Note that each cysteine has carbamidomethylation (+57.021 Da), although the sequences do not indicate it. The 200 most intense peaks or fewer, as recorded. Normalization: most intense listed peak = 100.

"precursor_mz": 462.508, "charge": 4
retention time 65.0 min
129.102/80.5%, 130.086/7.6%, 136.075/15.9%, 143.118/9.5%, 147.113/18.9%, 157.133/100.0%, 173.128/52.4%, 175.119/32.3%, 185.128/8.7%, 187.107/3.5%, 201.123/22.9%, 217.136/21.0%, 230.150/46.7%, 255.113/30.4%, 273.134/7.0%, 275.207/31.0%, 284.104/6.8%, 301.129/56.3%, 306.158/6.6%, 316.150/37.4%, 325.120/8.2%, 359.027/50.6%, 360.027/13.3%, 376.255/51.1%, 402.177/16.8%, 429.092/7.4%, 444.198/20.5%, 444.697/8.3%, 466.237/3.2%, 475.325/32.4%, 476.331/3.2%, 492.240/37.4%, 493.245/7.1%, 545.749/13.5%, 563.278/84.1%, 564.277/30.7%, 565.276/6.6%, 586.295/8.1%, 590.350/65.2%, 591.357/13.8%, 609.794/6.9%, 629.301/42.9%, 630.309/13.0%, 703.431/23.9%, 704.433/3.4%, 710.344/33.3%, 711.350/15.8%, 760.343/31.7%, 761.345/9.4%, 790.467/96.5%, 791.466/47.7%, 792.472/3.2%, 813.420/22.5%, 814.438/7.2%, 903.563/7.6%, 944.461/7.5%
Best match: AIYHTLNMLSLDVTKK
Reliability: confident, 99%
Other contenders: none in contention
Formula: C83H139N21O24S
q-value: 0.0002
Assigned peaks: 147.113 is y1, 275.207 is y2, 376.255 is y3, 475.325 is y4, 590.350 is y5, 703.431 is y6, 790.467 is y7, 903.563 is y8, 185.128 is b2, 586.295 is b5, 813.420 is b7, 944.461 is b8, 129.102 is y1-H2O, 130.086 is y1-NH3, 157.133 is a2, 316.150 is int(SLD), 402.177 is int(YHT), 466.237 is int(HTLN), 136.075 is imm Y, 476.331 is y4 13C, 591.357 is y5 13C, 704.433 is y6 13C, 791.466 is y7 13C, 792.472 is y7 13C2

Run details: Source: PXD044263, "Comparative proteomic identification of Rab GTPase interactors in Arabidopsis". Sample organism: Arabidopsis thaliana. Enzyme: trypsin. Measured on Q Exactive.